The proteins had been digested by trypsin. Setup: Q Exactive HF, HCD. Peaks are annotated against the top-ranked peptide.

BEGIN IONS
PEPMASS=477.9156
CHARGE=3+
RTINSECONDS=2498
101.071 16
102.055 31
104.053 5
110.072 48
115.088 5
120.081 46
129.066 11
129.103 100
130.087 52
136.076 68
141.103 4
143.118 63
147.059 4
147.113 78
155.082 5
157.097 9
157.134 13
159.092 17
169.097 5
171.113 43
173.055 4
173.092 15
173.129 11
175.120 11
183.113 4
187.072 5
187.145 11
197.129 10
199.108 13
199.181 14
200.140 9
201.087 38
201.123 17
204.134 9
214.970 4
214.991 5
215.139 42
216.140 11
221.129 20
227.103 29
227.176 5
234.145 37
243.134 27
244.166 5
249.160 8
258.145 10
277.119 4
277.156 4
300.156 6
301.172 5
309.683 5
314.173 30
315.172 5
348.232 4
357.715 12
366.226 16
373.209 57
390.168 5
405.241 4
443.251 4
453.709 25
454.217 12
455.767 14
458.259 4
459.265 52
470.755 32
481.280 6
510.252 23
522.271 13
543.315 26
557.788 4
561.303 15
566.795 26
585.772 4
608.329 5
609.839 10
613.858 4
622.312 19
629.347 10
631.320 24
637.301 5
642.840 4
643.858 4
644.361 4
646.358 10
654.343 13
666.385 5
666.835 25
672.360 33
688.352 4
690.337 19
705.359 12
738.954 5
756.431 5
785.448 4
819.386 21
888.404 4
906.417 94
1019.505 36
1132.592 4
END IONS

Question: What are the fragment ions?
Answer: {"y1+": 147.11, "y4+": 561.30, "y5+": 690.34, "y6+": 819.39, "y7+": 906.42, "y7++": 453.71, "y8+": 1019.51, "y8++": 510.25, "y9+": 1132.59, "y9++": 566.80, "y10++": 631.32, "y11++": 666.84, "b2+": 171.11, "b3+": 300.16, "y1-H2O+": 129.10, "y1-NH3+": 130.09, "y2-H2O+": 258.15, "y7-H2O+": 888.40, "y9-H2O++": 557.79, "y10-H2O++": 622.31, "a2+": 143.12, "internal AEL": 314.17, "internal ELLS": 443.25, "immonium E": 102.06}

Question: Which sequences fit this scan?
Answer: VAELLSEEEREK
Match probability: 99%

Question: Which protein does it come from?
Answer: Janus kinase and microtubule-interacting protein 3 (Jakmip3, Q5DTN8), residues 759 to 770.

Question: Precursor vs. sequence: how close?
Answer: m/z calculated: 477.9157. Resulting error: -0.2 ppm.